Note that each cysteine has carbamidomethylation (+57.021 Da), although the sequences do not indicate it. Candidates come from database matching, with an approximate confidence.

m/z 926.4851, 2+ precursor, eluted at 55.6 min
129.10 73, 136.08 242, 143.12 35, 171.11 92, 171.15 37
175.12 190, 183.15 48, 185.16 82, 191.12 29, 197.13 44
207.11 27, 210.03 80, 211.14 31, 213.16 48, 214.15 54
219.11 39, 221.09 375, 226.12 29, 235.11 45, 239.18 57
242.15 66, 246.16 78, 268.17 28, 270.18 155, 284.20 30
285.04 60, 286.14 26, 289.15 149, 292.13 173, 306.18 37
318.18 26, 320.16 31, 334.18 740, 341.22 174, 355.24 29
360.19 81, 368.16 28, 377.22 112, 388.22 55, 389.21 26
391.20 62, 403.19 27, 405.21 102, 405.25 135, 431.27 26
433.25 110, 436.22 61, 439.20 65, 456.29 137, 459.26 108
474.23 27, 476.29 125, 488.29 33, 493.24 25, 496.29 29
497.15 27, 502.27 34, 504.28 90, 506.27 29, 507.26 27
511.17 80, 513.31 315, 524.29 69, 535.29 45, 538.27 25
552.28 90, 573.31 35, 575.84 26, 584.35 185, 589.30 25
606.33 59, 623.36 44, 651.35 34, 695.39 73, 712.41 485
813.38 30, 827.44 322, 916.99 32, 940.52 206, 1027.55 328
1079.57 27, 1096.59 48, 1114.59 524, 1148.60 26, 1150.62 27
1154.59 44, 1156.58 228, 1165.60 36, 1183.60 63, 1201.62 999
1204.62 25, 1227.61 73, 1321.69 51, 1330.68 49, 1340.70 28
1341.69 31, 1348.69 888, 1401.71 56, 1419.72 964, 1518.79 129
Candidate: YGLVAFSSSLDQAGPLAR [0.99]
Error: +1.6 ppm
From protein: Glutamyl-tRNA(Gln) amidotransferase subunit A (gatA, Q0RDI2)
Position in protein: 226-243
Taxon: Frankia alni
Order not shown by the fragments: Y1-G2, P15-L16
Peak annotations: 136.08 is imm Y; 143.12 is internal GL-CO; 171.11 is internal GL; 175.12 is y1; 183.15 is internal PL-CO; 185.16 is internal LV-CO; 191.12 is internal AF-CO; 207.11 is internal FS-CO; 211.14 is internal PL; 213.16 is internal LV; 219.11 is internal AF; 221.09 is b2; 226.12 is internal AGP; 235.11 is internal FS; 246.16 is y2; 268.17 is internal GPL; 270.18 is internal GLV; 284.20 is internal LVA; 306.18 is a3; 318.18 is internal VAF; 334.18 is b3; 341.22 is internal GLVA; 405.25 is a4; 431.27 is internal LVAF; 433.25 is b4; 456.29 is y4; 476.29 is a5; 496.29 is y5-NH3; 504.28 is b5; 513.31 is y5; 584.35 is y6; 623.36 is a6; 651.35 is b6; 695.39 is y7-NH3; 712.41 is y7; 827.44 is y8; 940.52 is y9; 1027.55 is y10; 1114.59 is y11; 1183.60 is y12-H2O; 1201.62 is y12; 1330.68 is y13-H2O; 1348.69 is y13; 1401.71 is y14-H2O; 1419.72 is y14; 1518.79 is y15

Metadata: In terms of species, the sample is from Frankia alni ACN14a. Conditions of this sample: strain: ACN14a. Digestion protease: trypsin. The mass spectrometer was Q Exactive.